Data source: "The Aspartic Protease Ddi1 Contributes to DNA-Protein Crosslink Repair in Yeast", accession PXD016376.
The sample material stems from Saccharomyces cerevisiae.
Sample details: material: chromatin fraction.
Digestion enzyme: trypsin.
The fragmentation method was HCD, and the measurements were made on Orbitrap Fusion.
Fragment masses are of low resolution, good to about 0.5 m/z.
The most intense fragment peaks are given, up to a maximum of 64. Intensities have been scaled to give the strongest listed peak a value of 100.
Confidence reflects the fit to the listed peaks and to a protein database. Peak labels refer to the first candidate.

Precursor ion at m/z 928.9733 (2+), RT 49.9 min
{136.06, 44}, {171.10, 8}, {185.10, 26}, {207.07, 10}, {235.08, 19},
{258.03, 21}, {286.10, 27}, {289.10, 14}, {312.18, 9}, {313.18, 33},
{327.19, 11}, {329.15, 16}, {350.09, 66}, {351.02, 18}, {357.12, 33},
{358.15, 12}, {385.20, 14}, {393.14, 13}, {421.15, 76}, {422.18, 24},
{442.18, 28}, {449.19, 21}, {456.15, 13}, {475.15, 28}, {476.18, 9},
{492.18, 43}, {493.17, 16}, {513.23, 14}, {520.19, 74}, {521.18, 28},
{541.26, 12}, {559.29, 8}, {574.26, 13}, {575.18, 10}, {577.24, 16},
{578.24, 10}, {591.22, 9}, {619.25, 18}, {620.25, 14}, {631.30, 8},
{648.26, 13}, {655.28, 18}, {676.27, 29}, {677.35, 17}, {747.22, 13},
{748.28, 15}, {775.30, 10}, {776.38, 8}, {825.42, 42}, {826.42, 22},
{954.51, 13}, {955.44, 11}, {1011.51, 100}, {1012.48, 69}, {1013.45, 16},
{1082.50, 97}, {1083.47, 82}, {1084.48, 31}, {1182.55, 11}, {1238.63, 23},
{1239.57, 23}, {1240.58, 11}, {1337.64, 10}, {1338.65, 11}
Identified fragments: 185.10 y1 +R(+10.01), 313.18 y2 +Q, 442.18 y3 +E, 541.26 y4 +V, 655.28 y5 +N, 825.42 y7 +GL, 954.51 y8 +E, 1011.51 y9 +G, 1082.50 y10 +A, 1238.63 y12 +GV, 1337.64 y13 +V, 235.08 b2 +YA, 350.09 b3 +D, 421.15 b4 +A, 520.19 b5 +V, 619.25 b6 +V, 676.27 b7 +G, 775.30 b8 +V, 207.07 a2, 393.14 a4, 492.18 a5, 648.26 a7, 591.22 a6 or y11^2+, 351.02 b3 13C, 422.18 b4 13C, 521.18 b5 13C, 677.35 b7 13C, 826.42 y7 13C, 1012.48 y9 13C, 1083.47 y10 13C
Possible identities:
- YADAVVGVAGEGLNVEQR(+10.01) (99%)
Modified residues: a heavy SILAC label on R18
Elemental formula: C73[13C]6H127N19[15N]4O28
Calculated monoisotopic mass: 1855.9304 Da
Precursor mass error: +0.9 ppm
Intensity explained: 66%
Cleavages seen: 15 of 17
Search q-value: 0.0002
Protein match: Pleiotropic ABC efflux transporter of multiple drugs (PDR5, P33302)
Residues: 998-1015
Protein's organism: Saccharomyces cerevisiae
Measured neutral mass: 1855.932 Da
Stretches of unproven order: Y1-A2, G12-L13